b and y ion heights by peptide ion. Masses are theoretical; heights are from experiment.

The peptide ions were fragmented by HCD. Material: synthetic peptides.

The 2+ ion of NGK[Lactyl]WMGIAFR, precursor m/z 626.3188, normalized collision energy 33
880.450|100.00 <y7>
694.370|78.47 <y6>
563.330|59.23 <y5>
393.224|19.56 <y3>
175.119|18.97 <y1>
506.309|7.28 <y4>
322.187|5.98 <y2>
1137.587|4.94 <y9>
172.072|2.74 <b2>
1080.566|1.73 <y8>

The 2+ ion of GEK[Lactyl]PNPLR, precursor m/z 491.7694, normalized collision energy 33
596.352|100.00 <y5>
387.187|12.70 <b3>
175.119|12.19 <y1>
796.468|11.10 <y6>
385.256|9.56 <y3>
398.737|7.02 <y6^2>
499.299|5.47 <y4>
187.071|5.41 <b2>
288.203|2.90 <y2>
298.679|2.56 <y5^2>
484.240|0.18 <b4>

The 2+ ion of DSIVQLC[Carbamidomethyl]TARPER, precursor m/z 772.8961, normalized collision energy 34
715.383|100.00 <y12^2>
175.119|38.92 <y1>
316.150|32.93 <b3>
401.214|27.29 <y3>
1370.673|17.47 <b12>
415.219|14.45 <b4>
1144.578|12.04 <b10>
615.325|10.97 <y10^2>
1130.573|10.72 <y9>
889.431|7.34 <y7>
565.790|7.23 <y9^2>
203.066|6.53 <b2>
1002.515|5.71 <y8>
543.277|5.25 <b5>
729.400|4.61 <y6>
671.867|4.42 <y11^2>
1229.642|4.09 <y10>
445.219|2.76 <y7^2>
656.361|2.72 <b6>
501.761|2.68 <y8^2>
628.353|2.64 <y5>

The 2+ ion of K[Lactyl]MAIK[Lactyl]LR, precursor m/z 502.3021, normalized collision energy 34
672.440|100.00 <y5>
803.481|48.66 <y6>
601.403|20.13 <y4>
403.201|15.25 <b3>
488.319|13.04 <y3>
175.119|12.61 <y1>
332.164|9.27 <b2>
288.203|5.68 <y2>
516.285|2.10 <b4>
301.205|0.48 <y4^2>

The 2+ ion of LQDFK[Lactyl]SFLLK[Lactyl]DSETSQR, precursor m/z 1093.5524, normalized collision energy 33
707.332|100.00 <y6>
1022.475|70.65 <y8>
1135.559|70.02 <y9>
357.177|67.29 <b3>
822.359|61.57 <y7>
1482.743|57.57 <y12>
242.150|57.37 <b2>
1248.643|44.19 <y10>
175.119|41.38 <y1>
491.257|36.28 <y4>
1395.711|28.93 <y11>
390.210|18.53 <y3>
303.178|11.46 <y2>
1682.859|10.03 <y13>
620.300|9.11 <y5>
504.245|7.90 <b4>
704.361|4.78 <b5>
1051.546|4.69 <b8>

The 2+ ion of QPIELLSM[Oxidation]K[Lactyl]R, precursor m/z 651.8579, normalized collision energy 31
609.302|100.00 <y4>
722.387|66.60 <y5>
175.119|60.94 <y1>
835.471|45.90 <y6>
964.513|24.83 <y7>
1077.597|21.79 <y8>
375.235|16.14 <y2>
226.119|10.11 <b2>
339.203|9.47 <b3>
587.829|6.81 <y9^2>
539.302|4.87 <y8^2>
694.413|3.18 <b6>
361.697|2.26 <y5^2>
482.760|0.99 <y7^2>

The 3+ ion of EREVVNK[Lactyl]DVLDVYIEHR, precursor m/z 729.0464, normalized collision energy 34
1042.516|100.00 <b8>
931.463|97.56 <y7>
717.368|79.44 <y5>
1044.547|78.52 <y8>
816.436|52.54 <y6>
613.330|38.28 <b5>
312.178|36.67 <y2>
554.305|36.47 <y4>
727.373|36.30 <b6>
1141.585|33.76 <b9>
175.119|28.66 <y1>
514.262|26.39 <b4>
521.762|25.22 <b8^2>
1369.696|24.07 <b11>
464.248|22.49 <b7^2>
441.220|19.65 <y3>
1143.616|18.40 <y9>
1258.643|14.26 <y10>
927.489|11.95 <b7>
522.777|11.94 <y8^2>
359.188|8.72 <y5^2>
466.235|8.12 <y7^2>
408.722|6.57 <y6^2>
1468.764|5.72 <b12>
286.151|5.00 <b2>
571.296|4.13 <b9^2>
415.194|4.03 <b3>
1254.669|3.28 <b10>
950.494|3.14 <y15^2>